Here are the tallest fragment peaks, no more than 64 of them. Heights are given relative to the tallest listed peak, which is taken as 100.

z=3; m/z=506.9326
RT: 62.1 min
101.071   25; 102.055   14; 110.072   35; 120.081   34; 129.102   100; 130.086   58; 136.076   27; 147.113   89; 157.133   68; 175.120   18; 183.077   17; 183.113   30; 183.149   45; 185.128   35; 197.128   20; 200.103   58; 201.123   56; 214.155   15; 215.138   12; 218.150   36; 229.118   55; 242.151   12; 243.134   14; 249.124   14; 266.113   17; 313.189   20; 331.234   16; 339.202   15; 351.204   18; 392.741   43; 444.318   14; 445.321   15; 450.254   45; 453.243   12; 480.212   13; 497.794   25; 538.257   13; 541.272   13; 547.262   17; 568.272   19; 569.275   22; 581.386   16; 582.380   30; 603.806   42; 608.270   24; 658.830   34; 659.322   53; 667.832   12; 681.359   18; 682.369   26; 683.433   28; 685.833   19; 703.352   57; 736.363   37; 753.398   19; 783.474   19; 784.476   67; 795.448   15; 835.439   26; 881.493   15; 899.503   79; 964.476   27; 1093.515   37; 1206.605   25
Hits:
* IAQLEEVKQS(+27.99)SMK (possible, 45%)
* IAQLEEVKQSS(+27.99)MK (possible, 45%)
From protein: ATP synthase peripheral stalk subunit b, mitochondrial (Atp5pb, Q9CQQ7)
Residues: 132-144
Fragment assignments for the first candidate:
101.071   25 imm. Q; 102.055   14 imm. E; 110.072   35 none; 120.081   34 none; 129.102   100 y1-H2O; 130.086   58 y1-NH3; 136.076   27 none; 147.113   89 y1; 157.133   68 a2; 175.120   18 none; 183.077   17 none; 183.113   30 none; 183.149   45 none; 185.128   35 b2; 197.128   20 none; 200.103   58 none; 201.123   56 none; 214.155   15 none; 215.138   12 none; 218.150   36 none; 229.118   55 none; 242.151   12 none; 243.134   14 none; 249.124   14 none; 266.113   17 none; 313.189   20 b3; 331.234   16 none; 339.202   15 none; 351.204   18 none; 392.741   43 none; 444.318   14 none; 445.321   15 none; 450.254   45 none; 453.243   12 none; 480.212   13 y4; 497.794   25 none; 538.257   13 y9-H2O++; 541.272   13 none; 547.262   17 y9++; 568.272   19 none; 569.275   22 none; 581.386   16 none; 582.380   30 none; 603.806   42 y10++; 608.270   24 y5; 658.830   34 y11-H2O++; 659.322   53 y11-NH3++; 667.832   12 y11++; 681.359   18 none; 682.369   26 none; 683.433   28 none; 685.833   19 none; 703.352   57 y12++; 736.363   37 y6; 753.398   19 none; 783.474   19 none; 784.476   67 none; 795.448   15 none; 835.439   26 y7; 881.493   15 none; 899.503   79 none; 964.476   27 y8; 1093.515   37 y9; 1206.605   25 y10

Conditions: The specimen is from Mus musculus. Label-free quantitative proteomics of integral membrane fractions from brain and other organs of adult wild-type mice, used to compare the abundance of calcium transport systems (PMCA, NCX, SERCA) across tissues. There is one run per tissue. Sample details: genotype: wild type; material: heart; extract: integral membrane fraction (carbonate-extracted); time: adult. Enzyme used for proteolysis: trypsin.